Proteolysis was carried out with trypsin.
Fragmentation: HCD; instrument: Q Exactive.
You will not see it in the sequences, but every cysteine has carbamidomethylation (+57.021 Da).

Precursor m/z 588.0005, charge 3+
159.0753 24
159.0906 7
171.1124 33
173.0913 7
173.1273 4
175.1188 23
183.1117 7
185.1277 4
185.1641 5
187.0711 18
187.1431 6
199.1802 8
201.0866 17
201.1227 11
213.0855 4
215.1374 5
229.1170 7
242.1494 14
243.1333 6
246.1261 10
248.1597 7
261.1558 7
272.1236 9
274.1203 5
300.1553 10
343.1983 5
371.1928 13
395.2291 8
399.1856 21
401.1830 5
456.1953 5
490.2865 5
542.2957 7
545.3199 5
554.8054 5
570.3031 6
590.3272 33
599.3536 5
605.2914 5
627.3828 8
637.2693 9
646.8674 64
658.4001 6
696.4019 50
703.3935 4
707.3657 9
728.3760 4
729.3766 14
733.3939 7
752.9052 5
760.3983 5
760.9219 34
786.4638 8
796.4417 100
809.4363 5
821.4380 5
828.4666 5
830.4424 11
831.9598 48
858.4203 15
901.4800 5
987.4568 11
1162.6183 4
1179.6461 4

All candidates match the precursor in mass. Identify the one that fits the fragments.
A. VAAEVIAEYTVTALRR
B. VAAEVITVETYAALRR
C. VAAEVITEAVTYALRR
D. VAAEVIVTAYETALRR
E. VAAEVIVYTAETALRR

A
The b and y ions that match come to 13 for A, 11 for B, 11 for C, 11 for D and 11 for E.

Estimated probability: 0.99
Fragment assignments:
m/z 171.1124: b2
m/z 173.0913: internal TA
m/z 173.1273: internal TV-CO
m/z 175.1188: y1
m/z 183.1117: internal TV-H2O
m/z 185.1277: internal IA
m/z 201.0866: internal AE
m/z 201.1227: internal TV
m/z 229.1170: internal EV
m/z 242.1494: b3
m/z 272.1236: internal AAE
m/z 300.1553: internal AEV
m/z 343.1983: a4
m/z 371.1928: b4
m/z 490.2865: y8++
m/z 554.8054: y9++
m/z 590.3272: y10++
m/z 646.8674: y11++
m/z 696.4019: y12++
m/z 760.9219: y13++
m/z 796.4417: y14++
m/z 831.9598: y15++
m/z 1162.6183: y10-NH3
m/z 1179.6461: y10